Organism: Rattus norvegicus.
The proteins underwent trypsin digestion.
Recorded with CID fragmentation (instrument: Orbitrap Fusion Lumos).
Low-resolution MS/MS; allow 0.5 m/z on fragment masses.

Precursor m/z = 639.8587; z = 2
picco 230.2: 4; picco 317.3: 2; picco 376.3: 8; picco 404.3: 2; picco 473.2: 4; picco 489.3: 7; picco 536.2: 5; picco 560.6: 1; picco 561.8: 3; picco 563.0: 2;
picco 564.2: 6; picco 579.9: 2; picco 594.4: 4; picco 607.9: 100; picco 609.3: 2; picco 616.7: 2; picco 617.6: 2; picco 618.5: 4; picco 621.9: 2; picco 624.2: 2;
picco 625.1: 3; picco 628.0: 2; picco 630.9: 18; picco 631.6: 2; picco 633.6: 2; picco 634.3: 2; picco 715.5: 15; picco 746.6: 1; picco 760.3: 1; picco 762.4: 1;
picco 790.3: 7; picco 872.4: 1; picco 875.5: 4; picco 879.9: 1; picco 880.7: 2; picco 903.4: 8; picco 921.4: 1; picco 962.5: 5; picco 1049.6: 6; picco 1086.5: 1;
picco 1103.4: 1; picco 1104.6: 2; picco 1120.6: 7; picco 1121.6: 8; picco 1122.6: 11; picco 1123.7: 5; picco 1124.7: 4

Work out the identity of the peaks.
489.3,y2 +IK[+229.1629]
618.5,y3 +E
715.5,y4 +P
962.5,y6 +SC[+57.0215]
317.3,b1 +[+229.1629]-S
564.2,b3 +SC[+57.0215]
790.3,b5 +PE
903.4,b6 +I
536.2,a3
630.9,p-H2O++

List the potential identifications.
[+229.1629]-SSC[+57.0215]PEIK[+229.1629]
Match confidence: 90%
Runners-up: [+229.1629]-SSC[+57.0215]PELK[+229.1629] (5%)
The I/L forms fit the peaks equally well.

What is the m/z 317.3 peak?
m/z 317.3 corresponds to b1, i.e. the first residue (S), charge 1+.

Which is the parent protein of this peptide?
Pyridoxal phosphate homeostasis protein (Plpbp, A0ABK0LN13), residues 84 to 90 (other genes whose proteins hold it: 1).